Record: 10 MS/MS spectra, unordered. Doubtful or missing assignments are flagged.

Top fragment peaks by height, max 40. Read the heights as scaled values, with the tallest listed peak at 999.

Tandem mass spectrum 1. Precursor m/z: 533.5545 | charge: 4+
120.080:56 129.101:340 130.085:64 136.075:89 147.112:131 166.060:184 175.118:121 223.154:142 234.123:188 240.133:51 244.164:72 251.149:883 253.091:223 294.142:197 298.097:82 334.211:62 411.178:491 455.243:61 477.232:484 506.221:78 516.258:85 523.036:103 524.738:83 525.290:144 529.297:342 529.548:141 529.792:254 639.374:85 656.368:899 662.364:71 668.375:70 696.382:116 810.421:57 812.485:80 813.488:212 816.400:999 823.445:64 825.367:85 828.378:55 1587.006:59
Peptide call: unassigned

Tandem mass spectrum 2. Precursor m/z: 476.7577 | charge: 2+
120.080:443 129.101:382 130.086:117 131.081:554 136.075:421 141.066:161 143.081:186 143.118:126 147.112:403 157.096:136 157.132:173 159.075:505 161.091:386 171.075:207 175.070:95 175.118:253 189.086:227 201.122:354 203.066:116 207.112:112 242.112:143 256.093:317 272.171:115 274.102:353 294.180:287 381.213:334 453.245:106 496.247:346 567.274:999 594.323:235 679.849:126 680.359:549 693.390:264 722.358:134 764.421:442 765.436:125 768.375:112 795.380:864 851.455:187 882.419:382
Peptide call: TSAVNSVFK
Est. probability: 98%
Alternatives: -
Interpreted peaks: [(120.080, "imm F"), (129.101, "y1-H2O"), (130.086, "y1-NH3"), (147.112, "y1"), (161.091, "a2"), (171.075, "b2-H2O"), (189.086, "b2"), (242.112, "b3-H2O"), (294.180, "y2"), (594.323, "y5"), (693.390, "y6"), (764.421, "y7"), (851.455, "y8")]

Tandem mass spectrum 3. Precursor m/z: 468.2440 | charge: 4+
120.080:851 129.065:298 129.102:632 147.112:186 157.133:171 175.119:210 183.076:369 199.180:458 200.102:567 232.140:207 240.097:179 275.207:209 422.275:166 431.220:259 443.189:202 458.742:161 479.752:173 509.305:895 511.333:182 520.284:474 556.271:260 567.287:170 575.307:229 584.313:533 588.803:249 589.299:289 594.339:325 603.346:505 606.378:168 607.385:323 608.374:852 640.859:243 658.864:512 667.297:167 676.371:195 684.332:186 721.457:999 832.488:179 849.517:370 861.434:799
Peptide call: EQFNALQSEHLELRR
Est. probability: 90%
Alternatives: -
Interpreted peaks: [(120.080, "imm F"), (175.119, "y1"), (240.097, "b2-H2O"), (520.284, "y8++"), (575.307, "y9-H2O++"), (584.313, "y9++"), (640.859, "y10++"), (676.371, "y11++")]

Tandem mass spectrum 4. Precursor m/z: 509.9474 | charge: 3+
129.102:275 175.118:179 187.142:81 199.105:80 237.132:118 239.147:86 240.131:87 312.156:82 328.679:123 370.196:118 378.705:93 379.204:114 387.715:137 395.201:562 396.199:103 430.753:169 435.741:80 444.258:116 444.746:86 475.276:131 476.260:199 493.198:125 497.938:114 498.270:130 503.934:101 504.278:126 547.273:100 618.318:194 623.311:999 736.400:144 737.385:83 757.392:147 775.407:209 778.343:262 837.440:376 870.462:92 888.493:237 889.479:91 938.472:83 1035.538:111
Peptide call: not identified

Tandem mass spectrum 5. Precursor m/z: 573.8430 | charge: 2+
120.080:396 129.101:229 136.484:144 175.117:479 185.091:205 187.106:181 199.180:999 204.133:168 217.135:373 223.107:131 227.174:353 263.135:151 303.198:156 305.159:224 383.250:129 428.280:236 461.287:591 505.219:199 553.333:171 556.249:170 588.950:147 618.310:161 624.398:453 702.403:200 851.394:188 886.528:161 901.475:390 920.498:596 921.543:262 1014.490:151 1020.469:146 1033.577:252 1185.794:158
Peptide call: no peptide assigned

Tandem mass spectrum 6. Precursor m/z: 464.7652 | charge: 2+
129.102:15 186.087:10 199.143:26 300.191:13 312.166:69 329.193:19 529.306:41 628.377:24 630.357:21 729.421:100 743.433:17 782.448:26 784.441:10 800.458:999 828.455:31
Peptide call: no peptide assigned

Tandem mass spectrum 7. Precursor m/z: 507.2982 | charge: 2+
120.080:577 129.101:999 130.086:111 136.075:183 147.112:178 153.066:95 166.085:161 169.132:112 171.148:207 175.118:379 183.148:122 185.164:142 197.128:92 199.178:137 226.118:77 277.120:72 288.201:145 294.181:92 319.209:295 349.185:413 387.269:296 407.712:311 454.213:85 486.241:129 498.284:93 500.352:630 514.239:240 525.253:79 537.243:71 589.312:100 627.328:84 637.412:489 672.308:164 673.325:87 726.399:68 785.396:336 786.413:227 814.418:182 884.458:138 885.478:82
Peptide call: unknown

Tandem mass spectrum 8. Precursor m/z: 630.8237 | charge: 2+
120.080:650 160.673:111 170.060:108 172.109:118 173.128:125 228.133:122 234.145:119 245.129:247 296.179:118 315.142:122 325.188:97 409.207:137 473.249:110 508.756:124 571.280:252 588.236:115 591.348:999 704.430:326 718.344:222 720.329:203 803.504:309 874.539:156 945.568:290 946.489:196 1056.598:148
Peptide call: WQLIPMWMR
Est. probability: 45%
Alternatives: -
Interpreted peaks: [(315.142, "b2"), (720.329, "y5"), (946.489, "y7")]

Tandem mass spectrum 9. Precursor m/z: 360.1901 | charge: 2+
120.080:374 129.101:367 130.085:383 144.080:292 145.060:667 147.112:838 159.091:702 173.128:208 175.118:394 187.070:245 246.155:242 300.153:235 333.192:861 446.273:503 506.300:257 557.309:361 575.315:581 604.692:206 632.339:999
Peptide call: SGELSAR
Est. probability: 90%
Alternatives: -
Interpreted peaks: [(145.060, "b2"), (175.118, "y1"), (187.070, "int GE"), (246.155, "y2"), (300.153, "int GEL"), (333.192, "y3"), (446.273, "y4"), (557.309, "y5-H2O"), (575.315, "y5"), (632.339, "y6")]

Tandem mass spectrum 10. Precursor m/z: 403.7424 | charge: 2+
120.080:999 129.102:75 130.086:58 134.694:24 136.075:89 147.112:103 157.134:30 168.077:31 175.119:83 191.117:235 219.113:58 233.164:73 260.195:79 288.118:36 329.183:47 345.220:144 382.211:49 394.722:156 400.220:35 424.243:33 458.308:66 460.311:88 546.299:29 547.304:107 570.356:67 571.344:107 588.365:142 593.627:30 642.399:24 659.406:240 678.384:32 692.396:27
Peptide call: FAQSLIK
Est. probability: 90%
Alternatives: -
Interpreted peaks: [(120.080, "imm F"), (129.102, "y1-H2O"), (130.086, "y1-NH3"), (147.112, "y1"), (191.117, "a2"), (219.113, "b2"), (260.195, "y2"), (329.183, "int QSL"), (400.220, "int AQSL"), (460.311, "y4"), (570.356, "y5-H2O"), (571.344, "y5-NH3"), (588.365, "y5"), (659.406, "y6")]

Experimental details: The sample originates from Caenorhabditis elegans. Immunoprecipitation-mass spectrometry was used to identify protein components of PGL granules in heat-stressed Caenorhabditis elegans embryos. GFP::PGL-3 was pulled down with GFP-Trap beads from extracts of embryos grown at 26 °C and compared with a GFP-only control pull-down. The sample: material: embryos; treatment: heat stress (26 °C); extract: GFP-Trap immunoprecipitation. For digestion, trypsin was used. Instrument = Orbitrap Exploris 480; fragmentation = HCD.